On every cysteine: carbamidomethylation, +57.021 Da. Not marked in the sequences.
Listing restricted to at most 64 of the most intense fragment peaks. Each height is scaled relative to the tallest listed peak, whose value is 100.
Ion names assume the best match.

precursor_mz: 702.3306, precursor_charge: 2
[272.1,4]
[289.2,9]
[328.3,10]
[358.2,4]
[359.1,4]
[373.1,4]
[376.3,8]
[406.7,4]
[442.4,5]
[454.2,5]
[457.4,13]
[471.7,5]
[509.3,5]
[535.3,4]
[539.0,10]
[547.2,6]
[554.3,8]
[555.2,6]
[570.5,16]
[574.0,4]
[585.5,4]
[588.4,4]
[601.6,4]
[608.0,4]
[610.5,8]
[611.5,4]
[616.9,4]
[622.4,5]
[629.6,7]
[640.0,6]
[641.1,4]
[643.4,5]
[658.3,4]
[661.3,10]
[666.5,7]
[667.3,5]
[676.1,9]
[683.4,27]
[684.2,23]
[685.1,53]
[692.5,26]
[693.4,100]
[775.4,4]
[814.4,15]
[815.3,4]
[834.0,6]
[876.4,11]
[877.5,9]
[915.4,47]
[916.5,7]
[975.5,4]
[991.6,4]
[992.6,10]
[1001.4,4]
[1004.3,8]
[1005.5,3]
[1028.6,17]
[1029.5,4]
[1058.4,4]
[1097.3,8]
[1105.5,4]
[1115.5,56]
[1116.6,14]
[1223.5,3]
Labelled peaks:
  328.3 y2
  457.4 y3
  570.5 y4
  685.1 y5
  814.4 y6
  915.4 y7
  1028.6 y8
  1115.5 y9
  622.4 y10++
  289.2 b2
  376.3 b3
  1223.5 b10
  272.1 b2-NH3
  358.2 b3-H2O
  1058.4 b9-H2O
  693.4 p-H2O++
  815.3 y6 M+1
  916.5 y7 M+1
  1029.5 y8 M+1
  1116.6 y9 M+1
Top candidate: CQSLTEDLEFR(+6.02) [secure, 99%]
PTMs: a heavy SILAC label on R11; Formula: C52[13C]6H92N16O22S; Mass error: -2.0 ppm; Share of listed intensity explained: 56%; Backbone bonds with an ion: 10 of 10; From protein: Lamin-B1 (Lmnb1, P14733); Protein positions: 199-209; Organism: Mus musculus; Neutral mass: 1402.647 Da; Order not shown by the fragments: none

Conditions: Derived from Mus musculus. The protease used was trypsin. The measurements were made on LTQ Orbitrap. Fragments were measured at unit resolution, so match them within 0.5 m/z.